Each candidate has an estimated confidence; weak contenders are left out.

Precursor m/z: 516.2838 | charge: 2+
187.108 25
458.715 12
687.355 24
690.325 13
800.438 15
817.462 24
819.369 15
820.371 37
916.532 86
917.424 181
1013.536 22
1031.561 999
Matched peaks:
  817.462 y7
  916.532 y8 +V
  687.355 y6-NH3
  800.438 y7-NH3
  187.108 a2
  1031.561 parent
Proposed sequence: DVINSARTR (prob. 90%)
Mods: none | Monoisotopic mass: 1030.5520 Da | Mass error: +1.1 ppm | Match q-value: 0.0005 | Source protein: CDP-diacylglycerol--glycerol-3-phosphate 3-phosphatidyltransferase, mitochondrial (PGS1, Q32NB8) | Protein positions: 309-317 | Observed mass: 1030.553 Da

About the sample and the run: Sample source (organism): Homo sapiens. Sample details: material: primary tumor tissue (colon); clinical group: colorectal adenocarcinoma; extract: HLA class I peptides (W6/32 immunoprecipitation). Digestion enzyme: none used. Instrument | Orbitrap Ascend.